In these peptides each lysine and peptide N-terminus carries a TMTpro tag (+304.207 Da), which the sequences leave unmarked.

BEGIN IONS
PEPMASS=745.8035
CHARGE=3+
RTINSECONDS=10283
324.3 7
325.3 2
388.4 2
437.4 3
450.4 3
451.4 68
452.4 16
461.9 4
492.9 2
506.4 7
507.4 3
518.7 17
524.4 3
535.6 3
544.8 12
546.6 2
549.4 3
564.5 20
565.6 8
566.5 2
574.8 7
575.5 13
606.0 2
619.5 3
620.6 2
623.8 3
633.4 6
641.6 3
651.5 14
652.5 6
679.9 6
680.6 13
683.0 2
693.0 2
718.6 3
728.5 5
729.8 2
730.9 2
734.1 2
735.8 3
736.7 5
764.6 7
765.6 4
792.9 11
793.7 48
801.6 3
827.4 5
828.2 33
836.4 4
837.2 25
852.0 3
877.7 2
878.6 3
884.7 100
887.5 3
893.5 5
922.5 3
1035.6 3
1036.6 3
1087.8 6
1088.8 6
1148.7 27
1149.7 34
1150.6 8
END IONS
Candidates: {"NFIENIIPIIISLK": 0.99}
Modified residues: only the fixed ones
Calculated monoisotopic mass: 2234.3899 Da
Precursor error: -0.6 ppm
Cleavages seen: 8 of 13
Protein match: Condensin-2 complex subunit D3 (NCAPD3, P42695)
Observed mass: 2234.389 Da
Order not shown by the fragments: N1-N5, P8-I9
Labelled peaks:
  451.4 y1
  452.4 y1 iso1
  544.8 y7++
  549.4 b2-NH3
  564.5 y2
  565.6 y2 iso1
  633.4 y3-H2O
  651.5 y3
  652.5 y3 iso1
  679.9 b9++
  764.6 y4
  765.6 y4 iso1
  792.9 b11++
  877.7 y5
  922.5 b5
  1035.6 b6
  1087.8 y7
  1148.7 b7

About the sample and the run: Sample: Homo sapiens. Experimental condition: strain: HEK293T; material: cultured cells; extract: AHA-labelled newly synthesized proteins, streptavidin enrichment. Protein cleavage by trypsin. Tandem mass spectra were obtained on Orbitrap Fusion Lumos by means of CID fragmentation. Low-resolution MS/MS; allow 0.5 m/z on fragment masses.